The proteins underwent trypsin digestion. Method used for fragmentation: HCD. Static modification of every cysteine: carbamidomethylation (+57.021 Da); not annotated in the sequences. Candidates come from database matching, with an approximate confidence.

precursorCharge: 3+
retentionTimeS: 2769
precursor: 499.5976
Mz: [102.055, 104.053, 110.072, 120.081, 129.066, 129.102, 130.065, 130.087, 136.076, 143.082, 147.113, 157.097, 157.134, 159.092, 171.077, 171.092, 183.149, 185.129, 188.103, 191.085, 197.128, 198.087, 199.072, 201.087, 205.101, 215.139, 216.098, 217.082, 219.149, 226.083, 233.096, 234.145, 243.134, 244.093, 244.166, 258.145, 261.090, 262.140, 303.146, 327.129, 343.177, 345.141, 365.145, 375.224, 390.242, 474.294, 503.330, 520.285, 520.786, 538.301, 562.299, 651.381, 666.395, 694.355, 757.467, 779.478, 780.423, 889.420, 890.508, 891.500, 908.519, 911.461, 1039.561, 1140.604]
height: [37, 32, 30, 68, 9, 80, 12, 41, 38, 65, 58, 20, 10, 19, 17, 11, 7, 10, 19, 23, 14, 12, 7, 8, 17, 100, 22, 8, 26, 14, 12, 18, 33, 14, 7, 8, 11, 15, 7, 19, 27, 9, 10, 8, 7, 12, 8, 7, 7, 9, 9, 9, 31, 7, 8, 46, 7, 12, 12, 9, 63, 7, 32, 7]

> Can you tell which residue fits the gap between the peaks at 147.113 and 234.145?
Gap of 87.032 observed, consistent with residue mass 87.032 for serine (S).

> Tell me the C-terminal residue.
Lysine [K].

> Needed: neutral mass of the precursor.
(m/z − 1.00728) × 3 = 1495.771 Da.

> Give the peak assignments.
147.113 [y1 +K], 234.145 [y2 +S], 503.330 [y4 +RL], 666.395 [y5 +Y], 779.478 [y6 +L], 390.242 [y6++], 908.519 [y7 +E], 1039.561 [y8 +M], 520.285 [y8++], 1140.604 [y9 +T], 243.134 [b2 +LE], 129.102 [y1-H2O], 130.087 [y1-NH3], 890.508 [y7-H2O], 891.500 [y7-NH3], 562.299 [y9-NH3++], 215.139 [a2], 188.103 [internal NT-CO], 198.087 [internal NT-H2O], 205.101 [internal TM-CO], 216.098 [internal NT], 226.083 [internal EN-H2O], 233.096 [internal TM], 244.093 [internal EN], 261.090 [internal ME], 327.129 [internal ENT-H2O], 345.141 [internal ENT], 102.055 [E immonium], 104.053 [M immonium], 136.076 [Y immonium], 520.786 [y8++ isotope]

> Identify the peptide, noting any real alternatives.
- LENTMELYRLSK, confident, 99%